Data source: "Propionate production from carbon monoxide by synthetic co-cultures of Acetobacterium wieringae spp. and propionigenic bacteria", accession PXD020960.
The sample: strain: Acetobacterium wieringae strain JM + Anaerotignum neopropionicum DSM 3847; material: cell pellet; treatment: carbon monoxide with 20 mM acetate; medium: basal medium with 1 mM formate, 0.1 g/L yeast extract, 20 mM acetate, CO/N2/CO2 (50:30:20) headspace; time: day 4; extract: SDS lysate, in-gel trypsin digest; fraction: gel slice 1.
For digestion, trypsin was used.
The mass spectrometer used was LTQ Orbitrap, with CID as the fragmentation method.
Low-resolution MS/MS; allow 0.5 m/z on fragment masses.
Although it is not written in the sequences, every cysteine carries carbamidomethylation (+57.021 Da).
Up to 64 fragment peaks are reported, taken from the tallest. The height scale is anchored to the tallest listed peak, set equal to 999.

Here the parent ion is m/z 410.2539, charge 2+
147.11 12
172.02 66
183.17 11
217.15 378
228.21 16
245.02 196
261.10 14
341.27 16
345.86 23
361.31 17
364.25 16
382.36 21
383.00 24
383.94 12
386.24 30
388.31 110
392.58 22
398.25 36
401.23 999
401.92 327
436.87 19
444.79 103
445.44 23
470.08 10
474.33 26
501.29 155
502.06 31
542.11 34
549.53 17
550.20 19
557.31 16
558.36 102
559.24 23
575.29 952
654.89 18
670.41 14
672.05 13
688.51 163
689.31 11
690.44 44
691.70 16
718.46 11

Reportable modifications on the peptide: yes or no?
No, nothing to report.

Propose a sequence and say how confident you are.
{"MITITLK": "almost certain, 99%"}

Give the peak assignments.
217.15 a2 | 245.02 b2 | 401.23 precursor-H2O^2+ | 474.33 y4 | 542.11 b5-H2O | 558.36 y5-NH3 | 559.24 y5-NH3 iso1 | 575.29 y5 | 688.51 y6 | 689.31 y6 iso1

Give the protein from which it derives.
Threonine--tRNA ligase (thrZ, A0A1F2PGB1, Acetobacterium wieringae), residues 1 to 7; it is shared, with other genes numbering 1.

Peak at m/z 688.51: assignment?
Ion: y6. m/z: 688.51. Corresponds to the last 6 residues (ITITLK), charge 1+.

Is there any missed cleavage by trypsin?
Count: 0.

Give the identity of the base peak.
m/z: 401.23 | Ion: precursor-H2O^2+ | Description: the whole peptide after loss of water